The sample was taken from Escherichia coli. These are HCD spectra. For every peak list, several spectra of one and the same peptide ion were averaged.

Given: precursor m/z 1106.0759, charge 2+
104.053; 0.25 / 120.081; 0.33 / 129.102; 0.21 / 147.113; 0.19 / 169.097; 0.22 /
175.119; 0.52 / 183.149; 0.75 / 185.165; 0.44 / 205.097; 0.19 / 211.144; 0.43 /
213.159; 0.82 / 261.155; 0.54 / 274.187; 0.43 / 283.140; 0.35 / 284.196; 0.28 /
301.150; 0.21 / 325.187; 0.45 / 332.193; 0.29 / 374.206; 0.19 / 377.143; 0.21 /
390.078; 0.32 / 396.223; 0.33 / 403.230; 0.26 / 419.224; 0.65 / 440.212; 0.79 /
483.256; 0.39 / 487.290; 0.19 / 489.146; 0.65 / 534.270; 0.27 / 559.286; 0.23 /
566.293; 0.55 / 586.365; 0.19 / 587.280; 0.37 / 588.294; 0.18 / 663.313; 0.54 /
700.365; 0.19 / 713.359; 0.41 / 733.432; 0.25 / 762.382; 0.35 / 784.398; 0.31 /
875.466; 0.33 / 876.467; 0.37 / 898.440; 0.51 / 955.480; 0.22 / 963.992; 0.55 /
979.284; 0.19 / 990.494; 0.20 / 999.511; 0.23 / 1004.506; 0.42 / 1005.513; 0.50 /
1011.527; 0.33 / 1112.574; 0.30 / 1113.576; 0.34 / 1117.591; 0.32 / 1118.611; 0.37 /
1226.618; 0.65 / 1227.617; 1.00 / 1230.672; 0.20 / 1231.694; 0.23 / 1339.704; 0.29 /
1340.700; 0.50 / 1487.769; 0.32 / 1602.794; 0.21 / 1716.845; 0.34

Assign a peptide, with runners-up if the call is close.
* VLAPINDFV[Oxidation]NTLNAFFSAGGK (0.99)

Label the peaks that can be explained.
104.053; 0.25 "none" / 120.081; 0.33 "F immonium" / 129.102; 0.21 "y_1-H2O" / 147.113; 0.19 "y_1" / 169.097; 0.22 "none" /
175.119; 0.52 "none" / 183.149; 0.75 "none" / 185.165; 0.44 "a_2" / 205.097; 0.19 "none" / 211.144; 0.43 "none" /
213.159; 0.82 "b_2" / 261.155; 0.54 "y_3" / 274.187; 0.43 "none" / 283.140; 0.35 "none" / 284.196; 0.28 "b_3" /
301.150; 0.21 "none" / 325.187; 0.45 "internal PIN" / 332.193; 0.29 "y_4" / 374.206; 0.19 "none" / 377.143; 0.21 "internal NDF" /
390.078; 0.32 "none" / 396.223; 0.33 "internal APIN" / 403.230; 0.26 "none" / 419.224; 0.65 "y_5" / 440.212; 0.79 "internal PIND" /
483.256; 0.39 "none" / 487.290; 0.19 "none" / 489.146; 0.65 "none" / 534.270; 0.27 "none" / 559.286; 0.23 "none" /
566.293; 0.55 "y_6" / 586.365; 0.19 "none" / 587.280; 0.37 "internal PINDF" / 588.294; 0.18 "internal PINDF M+1" / 663.313; 0.54 "none" /
700.365; 0.19 "none" / 713.359; 0.41 "y_7" / 733.432; 0.25 "none" / 762.382; 0.35 "none" / 784.398; 0.31 "y_8" /
875.466; 0.33 "none" / 876.467; 0.37 "none" / 898.440; 0.51 "y_9" / 955.480; 0.22 "y_18-H2O^2" / 963.992; 0.55 "none" /
979.284; 0.19 "none" / 990.494; 0.20 "none" / 999.511; 0.23 "none" / 1004.506; 0.42 "none" / 1005.513; 0.50 "none" /
1011.527; 0.33 "y_10" / 1112.574; 0.30 "y_11" / 1113.576; 0.34 "y_11 M+1" / 1117.591; 0.32 "none" / 1118.611; 0.37 "none" /
1226.618; 0.65 "y_12" / 1227.617; 1.00 "none" / 1230.672; 0.20 "none" / 1231.694; 0.23 "none" / 1339.704; 0.29 "none" /
1340.700; 0.50 "none" / 1487.769; 0.32 "none" / 1602.794; 0.21 "none" / 1716.845; 0.34 "none"

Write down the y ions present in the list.
y1, y3, y4, y5, y6, y7, y8, y9, y10, y11 and y12.

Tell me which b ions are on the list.
b2 and b3.